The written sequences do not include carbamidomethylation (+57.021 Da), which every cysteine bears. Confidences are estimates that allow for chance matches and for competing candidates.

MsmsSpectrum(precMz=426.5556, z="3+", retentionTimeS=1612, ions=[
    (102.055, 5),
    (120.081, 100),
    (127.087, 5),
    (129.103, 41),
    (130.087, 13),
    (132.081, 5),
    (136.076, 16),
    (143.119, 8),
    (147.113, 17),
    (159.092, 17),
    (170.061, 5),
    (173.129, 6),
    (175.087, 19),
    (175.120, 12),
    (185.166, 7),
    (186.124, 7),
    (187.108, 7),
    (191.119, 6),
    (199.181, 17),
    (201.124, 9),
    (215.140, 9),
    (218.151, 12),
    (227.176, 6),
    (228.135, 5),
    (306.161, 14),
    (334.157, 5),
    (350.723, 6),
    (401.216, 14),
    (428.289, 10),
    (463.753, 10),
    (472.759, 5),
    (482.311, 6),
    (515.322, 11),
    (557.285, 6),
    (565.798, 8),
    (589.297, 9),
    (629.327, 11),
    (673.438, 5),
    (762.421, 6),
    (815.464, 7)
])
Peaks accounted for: y1 147.113, y2 218.151, y4 428.289, y5 515.322, y7^2 350.723, y8 815.464, y9^2 472.759, y10^2 565.798, b2 334.157, y1-18 129.103, y1-17 130.087, y2-17 201.124, y9-18^2 463.753, y10-17^2 557.285, a2 306.161, internal GK 186.124, immonium E 102.055, immonium F 120.081, immonium W 159.092
First choice: FWEDGKSPLAK (0.99)
Mods: none
Monoisotopic mass: 1276.6452 Da
Error: -0.2 ppm
Bonds covered: 8 of 10
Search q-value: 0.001
Measured neutral mass: 1276.645 Da
Order taken from the database: G5-K6, P8-L9

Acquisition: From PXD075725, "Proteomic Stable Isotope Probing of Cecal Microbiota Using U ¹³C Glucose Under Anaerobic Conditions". Sample conditions: organism: mouse cecal microbiota; treatment: 100% U-13C glucose labelling; medium: deoxygenated M9 medium with 0.3 g/L sodium thioglycolate; setting: anaerobic incubation. The proteins had been digested by trypsin. Data were collected with HCD fragmentation on Orbitrap Fusion Lumos.